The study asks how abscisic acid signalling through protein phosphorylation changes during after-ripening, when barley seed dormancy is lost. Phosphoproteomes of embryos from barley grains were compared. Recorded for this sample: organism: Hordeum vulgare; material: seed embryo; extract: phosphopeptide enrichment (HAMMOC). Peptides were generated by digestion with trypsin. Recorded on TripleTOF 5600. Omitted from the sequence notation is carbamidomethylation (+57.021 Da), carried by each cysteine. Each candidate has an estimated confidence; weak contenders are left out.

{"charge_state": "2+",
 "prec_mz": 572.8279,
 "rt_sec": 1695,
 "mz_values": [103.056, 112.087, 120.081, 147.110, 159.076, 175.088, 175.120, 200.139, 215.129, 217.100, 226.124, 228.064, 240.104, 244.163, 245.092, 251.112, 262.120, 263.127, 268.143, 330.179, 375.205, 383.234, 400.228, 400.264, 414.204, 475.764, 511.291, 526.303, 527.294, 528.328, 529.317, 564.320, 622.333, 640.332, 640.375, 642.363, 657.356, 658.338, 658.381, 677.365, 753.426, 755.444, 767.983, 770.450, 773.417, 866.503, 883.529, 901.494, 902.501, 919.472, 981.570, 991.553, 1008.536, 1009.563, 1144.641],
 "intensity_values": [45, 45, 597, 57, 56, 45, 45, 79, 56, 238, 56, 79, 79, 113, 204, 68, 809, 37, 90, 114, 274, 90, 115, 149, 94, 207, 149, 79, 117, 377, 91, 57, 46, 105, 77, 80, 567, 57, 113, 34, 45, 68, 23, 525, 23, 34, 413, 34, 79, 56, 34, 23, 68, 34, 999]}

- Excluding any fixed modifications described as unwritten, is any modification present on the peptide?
  No reportable modification.

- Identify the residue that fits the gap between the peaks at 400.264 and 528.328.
  Difference 128.064, in line with glutamine (Q) (residue mass 128.059).

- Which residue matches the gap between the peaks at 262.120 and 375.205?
  A gap of 113.085 fits leucine or isoleucine (L/I), residue mass 113.084.

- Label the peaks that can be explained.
  244.163 = y2+ | 400.264 = y3+ | 528.328 = y4+ | 657.356 = y5+ | 770.450 = y6+ | 883.529 = y7+ | 262.120 = b2+ | 375.205 = b3+ | 901.494 = b7+ | 383.234 = y3-NH3+ | 511.291 = y4-NH3+ | 640.332 = y5-NH3+ | 753.426 = y6-NH3+ | 866.503 = y7-NH3+ | 245.092 = b2-NH3+ | 564.320 = prec-NH3++ | 1144.641 = prec+ | 527.294 = int. LEQR | 112.087 = immonium R-NH3 | 120.081 = immonium F

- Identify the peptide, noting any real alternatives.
  FNLLEQRPK
Reliability: very high
Could also be: none found

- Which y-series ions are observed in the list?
  y2, y3, y4, y5, y6 and y7.

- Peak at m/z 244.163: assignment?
  m/z 244.163 is assigned as y2+, that is, the last 2 residues (PK), charge 1+.

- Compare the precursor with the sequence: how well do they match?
  m/z (calc) = 572.8273; error = +1.1 ppm.

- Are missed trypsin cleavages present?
  None present.